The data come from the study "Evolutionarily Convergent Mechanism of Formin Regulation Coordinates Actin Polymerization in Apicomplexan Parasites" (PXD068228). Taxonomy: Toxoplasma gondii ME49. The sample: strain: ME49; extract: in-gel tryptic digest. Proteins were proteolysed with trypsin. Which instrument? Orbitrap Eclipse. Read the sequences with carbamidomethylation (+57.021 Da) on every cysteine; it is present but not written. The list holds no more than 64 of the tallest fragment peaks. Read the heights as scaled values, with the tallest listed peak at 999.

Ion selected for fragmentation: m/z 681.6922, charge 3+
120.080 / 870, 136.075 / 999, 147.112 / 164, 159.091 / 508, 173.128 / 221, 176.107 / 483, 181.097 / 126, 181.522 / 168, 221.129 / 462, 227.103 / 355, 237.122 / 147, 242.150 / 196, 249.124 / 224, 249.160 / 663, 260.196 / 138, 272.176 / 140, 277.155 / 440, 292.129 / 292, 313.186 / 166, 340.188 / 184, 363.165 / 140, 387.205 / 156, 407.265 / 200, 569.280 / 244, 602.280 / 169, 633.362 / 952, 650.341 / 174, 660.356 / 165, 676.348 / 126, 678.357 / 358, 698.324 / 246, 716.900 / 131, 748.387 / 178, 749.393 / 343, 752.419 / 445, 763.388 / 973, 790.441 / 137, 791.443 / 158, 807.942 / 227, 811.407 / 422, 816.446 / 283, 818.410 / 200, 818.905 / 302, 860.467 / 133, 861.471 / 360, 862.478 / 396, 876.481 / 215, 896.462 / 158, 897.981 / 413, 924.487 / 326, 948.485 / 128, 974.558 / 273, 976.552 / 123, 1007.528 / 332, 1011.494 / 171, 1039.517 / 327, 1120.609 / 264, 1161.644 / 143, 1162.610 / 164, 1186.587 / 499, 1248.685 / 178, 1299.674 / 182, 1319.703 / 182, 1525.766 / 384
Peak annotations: y1 (147.112), y2 (260.196), y3 (407.265), y5 (633.362), y6 (748.387), y7 (876.481), y8 (1007.528), y9 (1120.609), y10 (1248.685), y11 (1319.703), y11^2+ (660.356), y12^2+ (716.900), y13^2+ (752.419), y14^2+ (816.446), y15^2+ (897.981), b2 (249.124), b14^2+ (818.905), y14-17^2+ (807.942), a2 (221.129), QAL internal (313.186), YQA internal (363.165), immonium F (120.080), immonium Y (136.075)
Call: FTYQALAQLMKDPEFLK
Estimated confidence: near certain, 99%
Mods: none
Calculated mass: 2042.0547 Da
Matched intensity: 40%
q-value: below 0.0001
Source protein: Transmembrane protein (TGME49_206320, S8F2H8)